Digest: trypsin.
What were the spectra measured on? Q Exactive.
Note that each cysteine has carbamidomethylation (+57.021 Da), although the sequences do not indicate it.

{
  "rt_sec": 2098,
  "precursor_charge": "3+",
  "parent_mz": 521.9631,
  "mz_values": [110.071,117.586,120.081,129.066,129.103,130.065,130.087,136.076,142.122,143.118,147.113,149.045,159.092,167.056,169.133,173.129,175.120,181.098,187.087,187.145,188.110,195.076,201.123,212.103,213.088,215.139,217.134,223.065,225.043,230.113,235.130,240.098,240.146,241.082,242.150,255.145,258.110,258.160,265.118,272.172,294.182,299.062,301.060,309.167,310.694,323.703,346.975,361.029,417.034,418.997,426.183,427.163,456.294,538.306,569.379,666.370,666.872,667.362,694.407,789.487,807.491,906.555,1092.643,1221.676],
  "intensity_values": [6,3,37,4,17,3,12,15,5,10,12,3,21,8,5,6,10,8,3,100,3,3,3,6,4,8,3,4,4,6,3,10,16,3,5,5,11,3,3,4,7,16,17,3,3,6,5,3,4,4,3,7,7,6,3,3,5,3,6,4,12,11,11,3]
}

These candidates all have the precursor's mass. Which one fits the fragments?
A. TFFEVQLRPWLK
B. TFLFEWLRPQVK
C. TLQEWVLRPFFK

C, which is TLQEWVLRPFFK. For the b and y ions, the match counts are 2 for A, 1 for B and 9 for C.

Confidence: confident
Matched peaks: 120.081 -> F immonium; 129.103 -> y1-H2O; 130.087 -> y1-NH3; 147.113 -> y1; 159.092 -> W immonium; 187.145 -> a2; 215.139 -> b2; 230.113 -> int QE-CO; 240.098 -> int QE-H2O; 242.150 -> int LQ; 258.110 -> int QE; 294.182 -> y2; 538.306 -> y4; 666.370 -> y10-H2O²⁺; 666.872 -> y10-NH3²⁺; 694.407 -> y5; 807.491 -> y6; 906.555 -> y7; 1092.643 -> y8; 1221.676 -> y9